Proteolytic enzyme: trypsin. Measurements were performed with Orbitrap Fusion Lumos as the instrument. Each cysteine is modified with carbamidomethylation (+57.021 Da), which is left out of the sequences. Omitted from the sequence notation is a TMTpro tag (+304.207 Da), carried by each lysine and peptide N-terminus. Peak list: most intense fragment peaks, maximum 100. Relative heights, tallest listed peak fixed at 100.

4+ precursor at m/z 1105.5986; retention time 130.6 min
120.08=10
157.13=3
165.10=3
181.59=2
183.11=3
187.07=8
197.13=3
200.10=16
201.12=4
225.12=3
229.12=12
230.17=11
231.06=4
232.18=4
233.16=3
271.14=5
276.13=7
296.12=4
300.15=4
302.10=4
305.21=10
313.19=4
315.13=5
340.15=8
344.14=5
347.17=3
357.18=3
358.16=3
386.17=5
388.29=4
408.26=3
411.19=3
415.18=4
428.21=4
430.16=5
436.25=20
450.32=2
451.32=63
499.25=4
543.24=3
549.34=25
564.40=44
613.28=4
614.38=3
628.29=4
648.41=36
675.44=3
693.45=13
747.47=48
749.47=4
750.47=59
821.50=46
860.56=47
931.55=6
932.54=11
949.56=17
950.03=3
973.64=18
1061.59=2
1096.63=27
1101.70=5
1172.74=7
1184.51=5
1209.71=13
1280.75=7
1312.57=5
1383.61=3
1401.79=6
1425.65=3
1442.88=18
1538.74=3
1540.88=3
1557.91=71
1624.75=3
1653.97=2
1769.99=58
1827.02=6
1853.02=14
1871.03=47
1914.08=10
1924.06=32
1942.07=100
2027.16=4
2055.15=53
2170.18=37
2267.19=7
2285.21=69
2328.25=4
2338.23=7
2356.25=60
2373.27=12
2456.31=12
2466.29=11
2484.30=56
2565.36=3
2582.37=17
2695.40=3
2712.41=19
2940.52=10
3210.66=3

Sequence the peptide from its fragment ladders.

The precursor appears at m/z 1105.5986 with charge 4+; its neutral mass is 4418.365 Da.

Start at 19.018 (water plus a proton) and follow the y series from the C-terminus:
y1 451.32: +432.30 = K(+304.21)
y2 564.40: +113.08 = L/I
y3 693.45: +129.05 = E
y4 750.47: +57.02 = G
y5 821.50: +71.03 = A
y6 949.56: +128.06 = Q
y7 1096.63: +147.07 = F
y8 1209.71: +113.08 = L/I
y9 1280.75: +71.04 = A
From the final y ion to the whole peptide (MH+): 3138.62 = a gap, left open

b series read N-terminus first; origin at a proton (1.007):
b1 436.25: +435.24 = M with the terminal +304.21
b2 549.34: +113.09 = L/I
b3 648.41: +99.07 = V
b4 747.47: +99.06 = V
b5 860.56: +113.09 = L/I
b6 973.64: +113.08 = L/I
b7 1101.70: +128.06 = Q
b8 1172.74: +71.04 = A
b10 1442.88: +270.14 = a gap that fits N + R (order open)
b11 1557.91: +115.03 = D
b13 1769.99: +212.08 = a gap that fits D + P (order open)
b14 1871.03: +101.04 = T
b15 1942.07: +71.04 = A
b16 2055.15: +113.08 = L/I
b17 2170.18: +115.03 = D
b18 2285.21: +115.03 = D
b19 2356.25: +71.04 = A
b20 2484.30: +128.05 = Q
b22 2712.41: +228.11 = a gap that fits D + L/I, or E + V, or M + P (order open)
b24 2940.52: +228.11 = a gap that fits D + L/I, or E + V, or M + P (order open)
b? 3210.66: +270.14 = a gap that fits N + R (order open)

Given the precursor mass, the b ion at 2940.52 and the y ion at 1280.75 break bonds that are 199.11 apart: a gap that fits A + Q (order open)

These steps get as far as MLVVLLQA[270.14 Da]D[212.08 Da]TALDDAQ[228.11 Da][228.11 Da][199.11 Da]ALFQAGELK, leaving the gaps open. Mass does not tell L from I, so L stands for either.

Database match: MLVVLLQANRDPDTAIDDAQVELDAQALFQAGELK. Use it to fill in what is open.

NR weighs 270.144, for the gap of 270.14.
PD weighs 212.080, for the gap of 212.08.
VE weighs 228.111, for the gap of 228.11.
LD weighs 228.111, for the gap of 228.11.
AQ weighs 199.096, for the gap of 199.11.
The whole peptide comes to 4418.365 Da, against 4418.365 measured.

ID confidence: 0.99
Peak labels: 1942.07 b15; 1557.91 b11; 2285.21 b18; 451.32 y1; 2356.25 b19; 750.47 y4; 1769.99 b13; 2484.30 b20; 2055.15 b16; 747.47 b4; 860.56 b5; 1871.03 b14; 821.50 y5; 564.40 y2; 2170.18 b17; 648.41 b3; 1924.06 b15-H2O; 1096.63 y7; 549.34 b2; 436.25 b1; 2712.41 b22; 1442.88 b10; 973.64 b6; 949.56 y6; 200.10 int(QA); 1853.02 b14-H2O; 1209.71 y8; 693.45 y3; 2456.31 a20; 229.12 int(ID); 932.54 y6-NH3; 2466.29 b20-H2O; 2940.52 b24; 1914.08 a15; 120.08 immonium F; 305.21 cleaved tag; 187.07 int(DA); 340.15 int(ELD-H2O); 276.13 int(FQ); 2267.19 b18-H2O; 1280.75 y9; 2338.23 b19-H2O; 1172.74 b8; 931.55 y6-H2O; 1101.70 b7; 315.13 int(DAQ); 386.17 int(DAQA); 430.16 int(DDAQ); 344.14 int(IDD); 271.14 int(AQA); 428.21 int(AQVE); 313.19 int(LQA); 302.10 int(DDA); 613.28 int(PDTAID); 2027.16 a16; 300.15 int(AID); 231.06 int(DD); 415.18 int(AIDD); 201.12 int(ID-CO); 2328.25 a19; 3210.66 b27; 2565.36 b21-H2O; 358.16 int(ELD); 357.18 int(QVE); 347.17 int(FQA); 675.44 y3-H2O; 408.26 a1; 1540.88 b11-NH3; 2695.40 b22-NH3